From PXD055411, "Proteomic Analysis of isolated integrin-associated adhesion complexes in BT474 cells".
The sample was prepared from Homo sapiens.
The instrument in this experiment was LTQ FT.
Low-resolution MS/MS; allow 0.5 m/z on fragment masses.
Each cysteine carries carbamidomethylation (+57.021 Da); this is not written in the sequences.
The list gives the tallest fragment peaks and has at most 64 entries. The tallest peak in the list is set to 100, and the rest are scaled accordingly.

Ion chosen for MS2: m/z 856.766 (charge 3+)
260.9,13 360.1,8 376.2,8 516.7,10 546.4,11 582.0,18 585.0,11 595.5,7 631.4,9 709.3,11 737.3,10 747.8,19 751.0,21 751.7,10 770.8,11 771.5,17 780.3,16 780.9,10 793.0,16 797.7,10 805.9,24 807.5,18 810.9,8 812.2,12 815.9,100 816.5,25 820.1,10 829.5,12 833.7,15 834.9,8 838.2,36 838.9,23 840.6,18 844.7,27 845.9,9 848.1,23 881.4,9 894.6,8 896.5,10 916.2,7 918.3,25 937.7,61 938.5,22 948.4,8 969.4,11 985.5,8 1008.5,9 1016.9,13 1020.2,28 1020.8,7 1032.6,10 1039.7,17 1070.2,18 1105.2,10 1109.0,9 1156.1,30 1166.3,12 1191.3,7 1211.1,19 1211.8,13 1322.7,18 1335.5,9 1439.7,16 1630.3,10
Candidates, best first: none found